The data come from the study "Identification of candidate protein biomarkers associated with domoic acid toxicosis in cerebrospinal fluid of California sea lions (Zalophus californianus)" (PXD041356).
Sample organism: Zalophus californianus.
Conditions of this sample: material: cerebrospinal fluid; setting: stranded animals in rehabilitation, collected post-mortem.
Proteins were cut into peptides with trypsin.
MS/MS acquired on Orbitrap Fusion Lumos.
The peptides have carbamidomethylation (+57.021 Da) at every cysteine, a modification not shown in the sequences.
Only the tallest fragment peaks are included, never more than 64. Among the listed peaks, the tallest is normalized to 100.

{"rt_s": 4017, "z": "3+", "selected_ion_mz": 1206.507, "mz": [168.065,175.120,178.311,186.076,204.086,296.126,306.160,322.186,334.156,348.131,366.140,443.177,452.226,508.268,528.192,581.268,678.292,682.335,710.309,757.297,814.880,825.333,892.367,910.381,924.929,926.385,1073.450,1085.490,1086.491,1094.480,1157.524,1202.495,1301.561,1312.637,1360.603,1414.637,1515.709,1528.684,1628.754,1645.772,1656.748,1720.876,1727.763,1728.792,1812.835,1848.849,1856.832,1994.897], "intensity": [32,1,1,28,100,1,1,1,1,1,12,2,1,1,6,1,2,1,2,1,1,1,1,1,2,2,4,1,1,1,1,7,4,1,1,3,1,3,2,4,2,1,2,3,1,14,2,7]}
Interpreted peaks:
mz,ion
168.065,oxonium HexNAc-2H2O
175.120,y1+
186.076,oxonium HexNAc-H2O
204.086,oxonium HexNAc
306.160,a2+
322.186,y2+
334.156,b2+
366.140,oxonium HexHexNAc
508.268,y3+
528.192,oxonium Hex2HexNAc
682.335,y5+
924.929,Y1++
1312.637,y12+
1645.772,Y0+
1848.849,Y1+
Best match: WFTSGLASN(HexNAc5Hex5Fuc1)SSWFR
Confidence: 0.90
PTMs: an N-glycan of composition HexNAc5Hex5Fuc1 on N9 | Elemental formula: C153H229N25O75 | Backbone bonds with an ion: 5 of 13 | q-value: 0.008 | Protein's organism: Zalophus californianus | Residues the ladder does not order: W1-F2, T3-N9